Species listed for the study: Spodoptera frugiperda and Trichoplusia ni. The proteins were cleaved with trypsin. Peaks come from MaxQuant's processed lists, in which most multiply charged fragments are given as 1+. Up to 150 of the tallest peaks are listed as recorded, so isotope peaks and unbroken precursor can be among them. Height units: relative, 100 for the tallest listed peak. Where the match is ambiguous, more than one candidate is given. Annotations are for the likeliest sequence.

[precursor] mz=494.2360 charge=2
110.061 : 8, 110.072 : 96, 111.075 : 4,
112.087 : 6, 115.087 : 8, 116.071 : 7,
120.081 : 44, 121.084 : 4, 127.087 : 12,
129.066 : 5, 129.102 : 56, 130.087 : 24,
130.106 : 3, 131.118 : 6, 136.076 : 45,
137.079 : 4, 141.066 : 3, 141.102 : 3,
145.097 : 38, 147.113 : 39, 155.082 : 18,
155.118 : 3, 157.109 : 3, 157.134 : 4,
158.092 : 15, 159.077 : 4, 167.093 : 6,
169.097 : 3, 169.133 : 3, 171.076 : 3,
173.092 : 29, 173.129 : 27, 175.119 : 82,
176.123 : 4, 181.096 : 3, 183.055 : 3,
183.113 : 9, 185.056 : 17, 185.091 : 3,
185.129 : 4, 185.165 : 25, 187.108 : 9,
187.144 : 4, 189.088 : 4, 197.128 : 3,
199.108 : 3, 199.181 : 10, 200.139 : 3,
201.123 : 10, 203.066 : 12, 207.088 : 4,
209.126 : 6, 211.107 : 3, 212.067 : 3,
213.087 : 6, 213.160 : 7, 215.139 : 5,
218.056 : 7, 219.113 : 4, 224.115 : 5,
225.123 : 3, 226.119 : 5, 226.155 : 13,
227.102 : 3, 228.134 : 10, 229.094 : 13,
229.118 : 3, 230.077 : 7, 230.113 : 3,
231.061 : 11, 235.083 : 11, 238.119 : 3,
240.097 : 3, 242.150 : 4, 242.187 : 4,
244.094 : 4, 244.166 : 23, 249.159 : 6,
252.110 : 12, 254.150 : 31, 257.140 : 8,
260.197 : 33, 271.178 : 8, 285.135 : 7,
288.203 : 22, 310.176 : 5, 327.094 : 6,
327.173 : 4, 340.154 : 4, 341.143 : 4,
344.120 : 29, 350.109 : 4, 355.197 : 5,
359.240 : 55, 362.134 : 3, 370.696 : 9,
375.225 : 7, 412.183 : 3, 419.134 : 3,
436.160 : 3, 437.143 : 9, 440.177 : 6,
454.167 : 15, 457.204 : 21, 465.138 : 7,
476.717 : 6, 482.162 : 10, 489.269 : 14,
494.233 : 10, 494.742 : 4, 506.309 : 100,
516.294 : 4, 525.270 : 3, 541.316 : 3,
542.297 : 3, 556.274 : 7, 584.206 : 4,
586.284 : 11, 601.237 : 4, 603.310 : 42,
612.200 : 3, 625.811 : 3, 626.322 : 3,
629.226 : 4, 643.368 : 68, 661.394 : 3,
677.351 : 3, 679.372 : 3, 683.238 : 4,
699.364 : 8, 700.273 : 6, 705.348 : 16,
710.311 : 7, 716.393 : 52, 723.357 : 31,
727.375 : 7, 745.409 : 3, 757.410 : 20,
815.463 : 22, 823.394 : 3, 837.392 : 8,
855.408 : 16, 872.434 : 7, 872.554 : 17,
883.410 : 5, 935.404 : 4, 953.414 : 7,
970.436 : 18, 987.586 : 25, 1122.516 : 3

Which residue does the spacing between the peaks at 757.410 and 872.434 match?
The interval measures 115.024 and matches aspartate (D), residue mass 115.027.

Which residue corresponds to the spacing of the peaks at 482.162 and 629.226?
That is a gap of 147.064, so it matches phenylalanine (F) (residue mass 147.068).

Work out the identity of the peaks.
175.12 -> y1 +R, 288.20 -> y2 +I, 359.24 -> y3 +A, 506.31 -> y4 +F, 643.37 -> y5 +H, 757.41 -> y6 +N, 872.43 -> y7 +D, 231.06 -> b2 +DD, 482.16 -> b4 +NH, 629.23 -> b5 +F, 700.27 -> b6 +A, 157.11 -> y1-18, 158.09 -> y1-17, 271.18 -> y2-17, 370.70 -> y6-17^2+, 855.41 -> y7-17, 327.09 -> b3-18, 465.14 -> b4-17, 612.20 -> b5-17, 683.24 -> b6-17, 203.07 -> a2, 454.17 -> a4, 601.24 -> a5, 494.23 -> precursor^2+, 110.07 -> imm. H, 112.09 -> imm. R-17, 120.08 -> imm. F, 111.08 -> imm. H iso1, 121.08 -> imm. F iso1, 176.12 -> y1 iso1

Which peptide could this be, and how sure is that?
DDNHFAIR [99%]

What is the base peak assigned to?
For m/z 506.309, the assignment is y4: the last 4 residues (FAIR), charge 1+.

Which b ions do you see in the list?
b2, b4, b5 and b6.

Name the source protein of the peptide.
Serine/threonine-protein phosphatase 1 regulatory subunit 10 isoform X1 (LOC118273092, A0A9R0DW41, Spodoptera frugiperda), residues 121 to 128.